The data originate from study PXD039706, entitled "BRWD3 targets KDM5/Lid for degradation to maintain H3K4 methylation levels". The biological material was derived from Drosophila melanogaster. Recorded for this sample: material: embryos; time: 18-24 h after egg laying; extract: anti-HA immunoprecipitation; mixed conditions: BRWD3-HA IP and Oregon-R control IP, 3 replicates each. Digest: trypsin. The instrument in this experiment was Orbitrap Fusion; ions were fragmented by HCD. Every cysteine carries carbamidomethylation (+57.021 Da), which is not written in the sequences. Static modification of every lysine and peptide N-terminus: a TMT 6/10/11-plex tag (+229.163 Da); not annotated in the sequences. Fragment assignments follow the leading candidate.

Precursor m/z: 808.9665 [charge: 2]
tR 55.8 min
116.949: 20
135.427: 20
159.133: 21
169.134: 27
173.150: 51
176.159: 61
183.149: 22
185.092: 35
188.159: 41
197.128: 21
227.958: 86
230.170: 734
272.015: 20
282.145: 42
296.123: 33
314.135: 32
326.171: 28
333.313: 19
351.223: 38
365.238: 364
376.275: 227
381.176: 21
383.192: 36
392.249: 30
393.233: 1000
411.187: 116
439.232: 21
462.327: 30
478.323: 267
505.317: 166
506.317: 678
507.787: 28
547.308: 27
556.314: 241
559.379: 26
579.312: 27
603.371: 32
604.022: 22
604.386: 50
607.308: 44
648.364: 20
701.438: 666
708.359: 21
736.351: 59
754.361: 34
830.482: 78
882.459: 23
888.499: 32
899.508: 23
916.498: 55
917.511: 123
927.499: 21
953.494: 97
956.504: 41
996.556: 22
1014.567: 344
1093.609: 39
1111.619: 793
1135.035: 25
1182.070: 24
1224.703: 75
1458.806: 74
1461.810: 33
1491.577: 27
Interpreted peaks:
y1 +K: 376.275
y2 +E: 505.317
y3 +V: 604.386
y4 +P: 701.438
y5 +E: 830.482
y6 +S: 917.511
y7 +P: 1014.567
y7^2: 507.787
y8 +P: 1111.619
y8^2: 556.314
y9 +L: 1224.703
b1 +Y: 393.233
b2 +L: 506.317
b3 +P: 603.371
b6 +PSE: 916.498
y6-H2O: 899.508
y7-H2O: 996.556
y8-H2O: 1093.609
y8-H2O^2: 547.308
a1: 365.238
a2: 478.323
a6: 888.499
PV-CO internal: 169.134
PS internal: 185.092
PV internal: 197.128
PPS internal: 282.145
PSE-H2O internal: 296.123
PSE internal: 314.135
EPV internal: 326.171
PPSE internal: 411.187
PPSEPV internal: 607.308
tag ion: 230.170
Match: YLPPSEPVEK, high
Modified residues: only the fixed ones; Elemental formula: C70[13C]8H123N13[15N]2O21; Theoretical neutral mass: 1615.9227 Da; Matched intensity: 85%; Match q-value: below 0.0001; From protein: RE24507p (BcDNA:RE24507, Q8SWU6); Neutral mass: 1615.918 Da